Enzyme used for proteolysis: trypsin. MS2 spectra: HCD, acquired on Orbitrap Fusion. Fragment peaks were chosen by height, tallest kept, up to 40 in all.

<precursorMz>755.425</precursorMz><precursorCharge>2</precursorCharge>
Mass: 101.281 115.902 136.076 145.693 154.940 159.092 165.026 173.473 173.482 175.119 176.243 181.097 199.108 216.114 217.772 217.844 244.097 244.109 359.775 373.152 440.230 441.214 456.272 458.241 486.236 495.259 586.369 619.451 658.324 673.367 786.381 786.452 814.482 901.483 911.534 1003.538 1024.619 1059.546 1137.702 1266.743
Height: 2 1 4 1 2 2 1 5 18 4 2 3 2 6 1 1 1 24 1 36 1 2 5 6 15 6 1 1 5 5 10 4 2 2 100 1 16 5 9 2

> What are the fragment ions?
y1 = 175.119 | y5 = 586.369 | y7 = 814.482 | y8 = 911.534 | y8²⁺ = 456.272 | y9 = 1024.619 | y10 = 1137.702 | y11 = 1266.743 | b2 = 244.109 | b3 = 373.152 | b4 = 486.236 | a2 = 216.114 | a4 = 458.241 | immonium W = 159.092

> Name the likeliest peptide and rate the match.
GWEIIPVENLLAR - 99%

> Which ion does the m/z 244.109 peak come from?
m/z 244.109 is identified as b2, representing the first 2 residues (GW), charge 1+.

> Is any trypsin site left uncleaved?
Zero missed sites.